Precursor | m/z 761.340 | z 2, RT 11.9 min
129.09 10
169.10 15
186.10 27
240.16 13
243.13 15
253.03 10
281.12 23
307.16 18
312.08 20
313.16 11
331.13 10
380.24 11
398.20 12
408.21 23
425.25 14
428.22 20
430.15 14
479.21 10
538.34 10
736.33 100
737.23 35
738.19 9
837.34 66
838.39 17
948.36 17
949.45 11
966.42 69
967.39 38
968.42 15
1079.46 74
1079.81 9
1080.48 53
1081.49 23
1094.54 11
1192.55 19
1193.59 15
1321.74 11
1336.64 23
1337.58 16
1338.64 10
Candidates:
1. GQGSIIETPC(+57.02)GDC(+57.02)K, probability 0.99
PTMs: carbamidomethylation on C10 and carbamidomethylation on C13; Monoisotopic mass: 1520.6599 Da; Matched intensity: 69%; Bonds covered: 9 of 13; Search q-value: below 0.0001; Protein match: Chaperone protein DnaJ (Nmar_0097, A9A136); Taxon: Nitrosopumilus maritimus; Measured neutral mass: 1520.665 Da
Fragment ions: 736.33 -> y6, 1079.46 -> y9, 966.42 -> y8, 837.34 -> y7, 967.39 -> y8 iso1, 737.23 -> y6 iso1, 186.10 -> b2, 1336.64 -> y12, 312.08 -> b4-H2O, 1192.55 -> y10, 307.16 -> y2, 948.36 -> y8-H2O, 838.39 -> y7 iso1, 1337.58 -> y12 iso1, 243.13 -> b3, 1193.59 -> y10 iso1, 169.10 -> b2-NH3, 425.25 -> b5-H2O, 949.45 -> y8-H2O iso1, 479.21 -> y4, 538.34 -> b6-H2O, 129.09 -> y1-H2O

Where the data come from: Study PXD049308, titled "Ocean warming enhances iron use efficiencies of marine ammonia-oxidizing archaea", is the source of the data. The sample was sourced from Nitrosopumilus maritimus SCM1. Mid-exponential cells; proteins extracted by modified bead-beating method, trypsin digested; LC-MS/MS on Dionex nanoLC coupled to Thermo Orbitrap Fusion. Conditions of this sample: strain: SCM1; material: whole cells; medium: trace metal clean medium with 1 mM ammonia. Peptides were produced with trypsin as the protease. Instrument used: Orbitrap Fusion. Fragment m/z values are accurate only to about 0.5.